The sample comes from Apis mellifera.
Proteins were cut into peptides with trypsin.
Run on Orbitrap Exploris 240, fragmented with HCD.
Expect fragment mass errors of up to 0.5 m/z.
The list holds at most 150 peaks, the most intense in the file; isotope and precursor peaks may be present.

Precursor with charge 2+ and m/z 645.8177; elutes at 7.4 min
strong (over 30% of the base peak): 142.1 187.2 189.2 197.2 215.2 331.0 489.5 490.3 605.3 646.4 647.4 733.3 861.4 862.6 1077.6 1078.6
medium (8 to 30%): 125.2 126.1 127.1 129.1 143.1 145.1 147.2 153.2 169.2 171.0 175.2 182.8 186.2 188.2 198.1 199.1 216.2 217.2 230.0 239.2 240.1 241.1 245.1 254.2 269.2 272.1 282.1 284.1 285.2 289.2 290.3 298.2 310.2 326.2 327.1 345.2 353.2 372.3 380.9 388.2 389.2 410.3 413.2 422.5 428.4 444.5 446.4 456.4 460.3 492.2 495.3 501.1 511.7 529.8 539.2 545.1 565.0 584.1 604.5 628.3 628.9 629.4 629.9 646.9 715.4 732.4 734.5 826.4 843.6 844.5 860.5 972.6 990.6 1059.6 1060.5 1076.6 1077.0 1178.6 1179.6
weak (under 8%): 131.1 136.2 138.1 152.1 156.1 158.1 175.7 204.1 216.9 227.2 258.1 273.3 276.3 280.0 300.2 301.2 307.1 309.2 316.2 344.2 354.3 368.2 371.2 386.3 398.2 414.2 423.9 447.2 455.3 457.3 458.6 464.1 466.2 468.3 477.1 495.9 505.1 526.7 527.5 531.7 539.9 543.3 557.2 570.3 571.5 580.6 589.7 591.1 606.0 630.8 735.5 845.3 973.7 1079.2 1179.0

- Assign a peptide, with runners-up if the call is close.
  ITSEQQDTVNR
How sure: high, 99%
Could also be: none

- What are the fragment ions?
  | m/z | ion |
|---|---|
| 175.2 | y1 |
| 289.2 | y2 |
| 388.2 | y3 |
| 489.5 | y4 |
| 604.5 | y5 |
| 732.4 | y6 |
| 860.5 | y7 |
| 495.3 | y8 2+ |
| 1076.6 | y9 |
| 215.2 | b2 |
| 158.1 | y1-NH3 |
| 371.2 | y3-NH3 |
| 715.4 | y6-NH3 |
| 197.2 | b2-H2O |
| 413.2 | b4-H2O |
| 187.2 | a2 |
| 389.2 | y3 13C |

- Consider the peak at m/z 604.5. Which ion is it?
  You are looking at y5 at m/z 604.5, which corresponds to the last 5 residues (DTVNR), charge 1+.

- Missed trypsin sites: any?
  Count: 0.